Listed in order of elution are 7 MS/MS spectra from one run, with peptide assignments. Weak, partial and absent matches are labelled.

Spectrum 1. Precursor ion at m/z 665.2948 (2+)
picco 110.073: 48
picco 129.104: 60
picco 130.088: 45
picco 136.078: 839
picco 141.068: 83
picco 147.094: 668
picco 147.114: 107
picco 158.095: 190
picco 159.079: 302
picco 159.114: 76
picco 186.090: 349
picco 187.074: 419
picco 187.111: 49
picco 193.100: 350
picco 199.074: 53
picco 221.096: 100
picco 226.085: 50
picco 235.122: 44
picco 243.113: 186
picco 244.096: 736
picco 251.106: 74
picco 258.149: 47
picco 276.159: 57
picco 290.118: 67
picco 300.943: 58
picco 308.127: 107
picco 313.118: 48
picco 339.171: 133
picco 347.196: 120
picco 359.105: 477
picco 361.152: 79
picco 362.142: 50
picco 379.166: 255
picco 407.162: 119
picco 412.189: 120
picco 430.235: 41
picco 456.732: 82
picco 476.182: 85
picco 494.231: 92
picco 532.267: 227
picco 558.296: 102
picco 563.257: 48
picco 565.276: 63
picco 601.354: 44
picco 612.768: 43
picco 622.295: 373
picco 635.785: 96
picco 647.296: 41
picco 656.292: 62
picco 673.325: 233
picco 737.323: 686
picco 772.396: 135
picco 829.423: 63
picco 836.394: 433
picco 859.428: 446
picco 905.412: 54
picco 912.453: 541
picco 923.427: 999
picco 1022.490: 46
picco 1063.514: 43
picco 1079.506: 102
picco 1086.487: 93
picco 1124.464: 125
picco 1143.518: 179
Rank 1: N[+0.9840]AGYSVDGAM[+15.9949]AEK - very high
Chemical formula: C54H84N14O23S
Peaks accounted for: 129.104: y1-H2O, 130.088: y1-NH3, 136.078: imm Y, 147.114: y1, 159.079: a2, 159.114: int. SV-CO, 187.074: b2, 187.111: int. SV, 193.100: int. GY-CO, 221.096: int. GY, 226.085: b3-H2O, 244.096: b3, 251.106: int. YS, 258.149: y2-H2O, 276.159: y2, 290.118: int. AM[+15.9949]A, 308.127: int. GYS, 347.196: y3, 379.166: a4, 407.162: b4, 430.235: y4-CH4SO, 476.182: b5-H2O, 494.231: y4, 558.296: y6-CH4SO, 563.257: y11-H2O(2+), 565.276: y5, 622.295: y6, 656.292: prec-H2O(2+), 673.325: y7-CH4SO, 737.323: y7, 772.396: y8-CH4SO, 836.394: y8, 859.428: y9-CH4SO, 905.412: y9-H2O, 923.427: y9, 1022.490: y10-CH4SO, 1086.487: y10, 1143.518: y11

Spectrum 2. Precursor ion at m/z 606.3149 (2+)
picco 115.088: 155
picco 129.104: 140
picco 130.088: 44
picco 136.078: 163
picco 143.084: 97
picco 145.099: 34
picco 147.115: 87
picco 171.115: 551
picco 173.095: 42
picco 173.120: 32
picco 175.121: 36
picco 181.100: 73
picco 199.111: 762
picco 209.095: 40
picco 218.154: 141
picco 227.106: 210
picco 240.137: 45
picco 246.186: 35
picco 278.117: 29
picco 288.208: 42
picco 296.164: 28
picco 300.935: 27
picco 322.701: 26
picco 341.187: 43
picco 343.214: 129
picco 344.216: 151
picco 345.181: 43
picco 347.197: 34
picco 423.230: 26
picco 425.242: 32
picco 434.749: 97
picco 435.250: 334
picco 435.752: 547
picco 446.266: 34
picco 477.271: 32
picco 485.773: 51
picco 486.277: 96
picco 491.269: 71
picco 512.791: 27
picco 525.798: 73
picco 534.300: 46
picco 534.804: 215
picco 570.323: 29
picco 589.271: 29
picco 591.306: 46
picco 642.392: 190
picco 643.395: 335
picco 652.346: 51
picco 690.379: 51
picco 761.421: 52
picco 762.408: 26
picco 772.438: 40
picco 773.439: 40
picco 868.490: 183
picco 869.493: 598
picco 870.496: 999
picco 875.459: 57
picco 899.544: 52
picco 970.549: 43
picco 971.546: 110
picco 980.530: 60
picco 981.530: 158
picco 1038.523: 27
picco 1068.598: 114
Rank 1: ATYNAVETDVK isolated at M+1 - moderate
Peaks accounted for: 129.104: y1-H2O, 130.088: y1-NH3, 136.078: imm Y, 145.099: a2, 147.115: y1, 173.095: b2, 246.186: y2, 591.306: y5, 690.379: y6, 761.421: y7, 875.459: y8, 1038.523: y9

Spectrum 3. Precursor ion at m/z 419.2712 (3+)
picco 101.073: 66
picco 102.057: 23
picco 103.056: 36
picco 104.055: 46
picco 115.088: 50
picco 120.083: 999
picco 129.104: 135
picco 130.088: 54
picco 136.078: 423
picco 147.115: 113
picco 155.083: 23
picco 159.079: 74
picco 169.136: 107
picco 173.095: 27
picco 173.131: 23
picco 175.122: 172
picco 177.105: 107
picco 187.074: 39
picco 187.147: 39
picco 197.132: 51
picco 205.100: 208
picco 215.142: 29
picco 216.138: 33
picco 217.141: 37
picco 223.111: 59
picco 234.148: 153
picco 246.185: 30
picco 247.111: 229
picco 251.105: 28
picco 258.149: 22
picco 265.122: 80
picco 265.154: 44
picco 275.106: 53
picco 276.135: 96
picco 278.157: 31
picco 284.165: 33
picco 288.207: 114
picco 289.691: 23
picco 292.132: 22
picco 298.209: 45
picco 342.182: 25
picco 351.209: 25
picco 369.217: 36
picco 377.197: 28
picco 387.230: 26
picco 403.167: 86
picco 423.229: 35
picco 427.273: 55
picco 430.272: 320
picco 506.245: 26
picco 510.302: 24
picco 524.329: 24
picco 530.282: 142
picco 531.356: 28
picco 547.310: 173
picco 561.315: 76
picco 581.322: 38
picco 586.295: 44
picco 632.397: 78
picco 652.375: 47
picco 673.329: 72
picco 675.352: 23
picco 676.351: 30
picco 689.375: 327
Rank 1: LKGQPVTITAVK isolated at M+1 - high
Chemical formula: C57H103N15O16
Organism: Brochothrix thermosphacta
Peaks accounted for: 101.073: imm Q, 129.104: y1-H2O, 130.088: y1-NH3, 147.115: y1, 246.185: y2, 427.273: b4, 524.329: b5, 531.356: y5, 632.397: y6

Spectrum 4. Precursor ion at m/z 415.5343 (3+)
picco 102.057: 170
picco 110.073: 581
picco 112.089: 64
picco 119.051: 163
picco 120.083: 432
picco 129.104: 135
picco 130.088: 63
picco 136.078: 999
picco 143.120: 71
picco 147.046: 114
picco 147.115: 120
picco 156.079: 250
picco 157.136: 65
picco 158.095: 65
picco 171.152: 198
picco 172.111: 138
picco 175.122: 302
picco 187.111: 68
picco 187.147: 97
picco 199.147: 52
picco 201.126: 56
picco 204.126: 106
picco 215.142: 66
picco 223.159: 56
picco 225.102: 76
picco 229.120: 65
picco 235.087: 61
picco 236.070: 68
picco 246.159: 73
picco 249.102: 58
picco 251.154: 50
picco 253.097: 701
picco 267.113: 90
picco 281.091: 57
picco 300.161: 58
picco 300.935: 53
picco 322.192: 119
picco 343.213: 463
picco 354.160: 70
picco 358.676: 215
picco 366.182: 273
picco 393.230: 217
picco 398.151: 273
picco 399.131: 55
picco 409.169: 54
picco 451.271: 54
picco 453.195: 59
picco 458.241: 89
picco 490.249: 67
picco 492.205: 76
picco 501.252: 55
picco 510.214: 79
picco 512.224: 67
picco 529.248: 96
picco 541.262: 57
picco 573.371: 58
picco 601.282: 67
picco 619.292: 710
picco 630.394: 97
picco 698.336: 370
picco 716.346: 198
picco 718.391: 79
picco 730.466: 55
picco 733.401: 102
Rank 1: YDHLPED[-18.0106]AFR - high / YDHLPE[-18.0106]DAFR - very low
Chemical formula: C57H77N15O17
Organism: Brochothrix thermosphacta
Peaks accounted for (best match): 102.057: imm E, 110.073: imm H, 112.089: imm R-NH3, 120.083: imm F, 136.078: imm Y, 158.095: y1-NH3, 175.122: y1, 223.159: int. HL-CO, 225.102: int. DH-CO, 251.154: int. HL, 253.097: int. DH, 322.192: y2, 358.676: y6(2+), 366.182: int. DHL, 393.230: y3, 398.151: b3-H2O, 453.195: b8-H2O(2+), 490.249: y4, 501.252: a4, 529.248: b4, 541.262: y9(2+), 601.282: y5-H2O, 619.292: y5, 698.336: y6-H2O, 716.346: y6

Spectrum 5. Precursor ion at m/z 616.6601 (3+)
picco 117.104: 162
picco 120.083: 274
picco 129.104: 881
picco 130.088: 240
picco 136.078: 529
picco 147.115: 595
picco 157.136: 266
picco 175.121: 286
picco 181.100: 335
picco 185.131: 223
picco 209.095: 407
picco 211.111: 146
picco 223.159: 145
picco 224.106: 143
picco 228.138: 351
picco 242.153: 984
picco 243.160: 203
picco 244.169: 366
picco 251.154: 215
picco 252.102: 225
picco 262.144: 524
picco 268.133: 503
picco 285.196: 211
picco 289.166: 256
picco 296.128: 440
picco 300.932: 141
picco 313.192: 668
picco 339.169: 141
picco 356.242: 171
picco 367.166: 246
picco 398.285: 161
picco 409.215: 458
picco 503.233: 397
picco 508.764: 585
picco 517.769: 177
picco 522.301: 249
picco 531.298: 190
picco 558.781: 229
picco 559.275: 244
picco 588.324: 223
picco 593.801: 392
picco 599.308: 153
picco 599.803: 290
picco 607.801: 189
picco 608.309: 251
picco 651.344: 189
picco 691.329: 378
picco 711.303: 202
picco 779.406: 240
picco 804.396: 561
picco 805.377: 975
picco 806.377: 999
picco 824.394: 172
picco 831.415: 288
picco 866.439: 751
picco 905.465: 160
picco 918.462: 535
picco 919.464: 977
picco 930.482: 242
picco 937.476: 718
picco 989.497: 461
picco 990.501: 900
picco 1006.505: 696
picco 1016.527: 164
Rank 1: LREM[+15.9949]GVEVISENEGLR isolated at M+1 - low
Peaks accounted for: 175.121: y1, 588.324: y5, 651.344: y12(2+), 804.396: y7, 831.415: b7, 930.482: b8

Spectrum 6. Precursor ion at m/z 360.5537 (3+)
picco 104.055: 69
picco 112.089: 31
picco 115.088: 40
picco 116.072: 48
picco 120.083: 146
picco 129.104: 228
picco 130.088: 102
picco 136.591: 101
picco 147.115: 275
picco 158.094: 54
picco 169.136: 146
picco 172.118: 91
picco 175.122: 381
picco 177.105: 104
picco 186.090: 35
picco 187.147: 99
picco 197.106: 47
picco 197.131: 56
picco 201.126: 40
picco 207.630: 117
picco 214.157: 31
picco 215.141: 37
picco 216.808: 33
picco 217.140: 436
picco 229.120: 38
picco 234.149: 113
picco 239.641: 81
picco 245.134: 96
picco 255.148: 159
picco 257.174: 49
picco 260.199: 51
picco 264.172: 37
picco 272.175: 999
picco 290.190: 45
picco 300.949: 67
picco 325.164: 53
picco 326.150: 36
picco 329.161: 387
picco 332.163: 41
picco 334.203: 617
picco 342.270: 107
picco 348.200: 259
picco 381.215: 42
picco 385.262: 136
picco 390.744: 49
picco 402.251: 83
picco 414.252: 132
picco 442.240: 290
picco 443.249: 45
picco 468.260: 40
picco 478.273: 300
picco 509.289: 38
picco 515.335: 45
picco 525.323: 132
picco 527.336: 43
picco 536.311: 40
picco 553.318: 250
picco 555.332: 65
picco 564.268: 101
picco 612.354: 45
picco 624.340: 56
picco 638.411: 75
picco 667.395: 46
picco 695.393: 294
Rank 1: GRDLLT[-18.0106]GLPR - high
Chemical formula: C47H82N16O13
Organism: Brochothrix thermosphacta
Peaks accounted for: 112.089: imm R-NH3, 136.591: y2(2+), 158.094: y1-NH3, 169.136: int. LT[-18.0106]-CO, 175.122: y1, 197.106: b2-NH3, 197.131: int. LT[-18.0106], 201.126: int. DL-CO, 229.120: int. DL, 255.148: y2-NH3, 272.175: y2, 329.161: b3, 348.200: b7(2+), 385.262: y3, 525.323: y5, 527.336: a5, 555.332: b5, 638.411: y6, 667.395: a7, 695.393: b7

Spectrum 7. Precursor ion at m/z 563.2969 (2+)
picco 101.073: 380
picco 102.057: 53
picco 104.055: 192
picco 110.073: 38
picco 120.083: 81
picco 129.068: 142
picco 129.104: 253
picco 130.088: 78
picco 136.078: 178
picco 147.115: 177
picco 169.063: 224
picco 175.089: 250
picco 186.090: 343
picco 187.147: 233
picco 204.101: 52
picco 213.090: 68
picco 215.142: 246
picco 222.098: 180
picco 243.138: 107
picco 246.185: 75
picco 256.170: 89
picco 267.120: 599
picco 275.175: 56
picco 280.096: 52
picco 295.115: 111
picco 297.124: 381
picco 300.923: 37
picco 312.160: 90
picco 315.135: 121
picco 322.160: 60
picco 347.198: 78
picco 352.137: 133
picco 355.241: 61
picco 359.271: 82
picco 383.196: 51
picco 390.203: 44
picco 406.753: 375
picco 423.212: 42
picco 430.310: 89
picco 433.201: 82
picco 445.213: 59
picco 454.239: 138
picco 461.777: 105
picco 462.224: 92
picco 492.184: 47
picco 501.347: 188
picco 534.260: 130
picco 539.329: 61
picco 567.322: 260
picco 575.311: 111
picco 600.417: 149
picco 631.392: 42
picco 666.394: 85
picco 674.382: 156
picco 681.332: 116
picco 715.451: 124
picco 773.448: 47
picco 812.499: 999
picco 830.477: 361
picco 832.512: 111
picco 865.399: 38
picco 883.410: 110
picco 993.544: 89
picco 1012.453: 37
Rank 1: MYGVVIDAEK isolated at M+1 - very high
Chemical formula: C50H81N11O16S
Organism: Brochothrix thermosphacta
Peaks accounted for: 102.057: imm E, 104.055: imm M, 129.104: y1-H2O, 130.088: y1-NH3, 136.078: imm Y, 147.115: y1, 256.170: int. GVV, 267.120: a2, 295.115: b2, 347.198: y3, 352.137: b3, 433.201: b4-H2O, 462.224: y4, 575.311: y5, 674.382: y6, 773.448: y7, 830.477: y8, 993.544: y9

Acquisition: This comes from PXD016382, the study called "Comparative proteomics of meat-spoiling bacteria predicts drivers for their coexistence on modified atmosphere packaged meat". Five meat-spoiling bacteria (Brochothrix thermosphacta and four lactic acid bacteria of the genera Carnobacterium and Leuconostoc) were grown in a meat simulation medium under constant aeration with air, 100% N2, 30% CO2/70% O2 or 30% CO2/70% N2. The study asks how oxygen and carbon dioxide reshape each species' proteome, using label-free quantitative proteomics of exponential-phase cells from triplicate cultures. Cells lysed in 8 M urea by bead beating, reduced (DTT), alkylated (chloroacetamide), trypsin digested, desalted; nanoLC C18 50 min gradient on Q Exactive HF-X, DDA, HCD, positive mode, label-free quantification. Sample details: material: bacterial cells; medium: meat simulation medium; time: exponential growth phase. Digest: trypsin. Acquisition: HCD on Q Exactive HF-X.